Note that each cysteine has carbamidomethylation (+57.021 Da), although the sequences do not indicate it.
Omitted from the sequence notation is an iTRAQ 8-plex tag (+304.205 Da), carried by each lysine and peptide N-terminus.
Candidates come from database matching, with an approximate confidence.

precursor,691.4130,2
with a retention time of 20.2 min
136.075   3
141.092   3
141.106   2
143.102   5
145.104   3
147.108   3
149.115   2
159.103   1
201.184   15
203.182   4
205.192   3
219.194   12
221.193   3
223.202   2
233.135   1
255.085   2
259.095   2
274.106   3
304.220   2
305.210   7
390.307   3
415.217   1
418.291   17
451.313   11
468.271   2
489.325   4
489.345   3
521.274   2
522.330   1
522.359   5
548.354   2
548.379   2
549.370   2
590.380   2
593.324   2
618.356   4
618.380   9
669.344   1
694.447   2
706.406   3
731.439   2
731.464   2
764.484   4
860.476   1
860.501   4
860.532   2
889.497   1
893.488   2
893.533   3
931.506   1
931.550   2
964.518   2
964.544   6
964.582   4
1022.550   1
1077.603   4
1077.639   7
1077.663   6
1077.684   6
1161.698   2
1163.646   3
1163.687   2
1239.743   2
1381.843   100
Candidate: IANVNDK 0.60 or something unlisted 0.40
Measured neutral mass: 1380.811 Da
Peak labels: cleaved tag 305.210, b1 418.291, y1 451.313, b2 489.325, y5 893.488, b6 931.506, y6 964.518

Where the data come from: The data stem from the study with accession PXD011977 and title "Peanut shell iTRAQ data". Organism of origin: Arachis hypogaea. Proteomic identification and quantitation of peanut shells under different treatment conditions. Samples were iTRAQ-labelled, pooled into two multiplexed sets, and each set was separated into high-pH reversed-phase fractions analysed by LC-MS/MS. Sample conditions: run type: fraction series; material: shell; extract: high-pH reversed-phase peptide fraction; itraq channels: mixed treatment conditions. The proteins were cleaved with trypsin. Mass spectrometer used: TripleTOF 5600.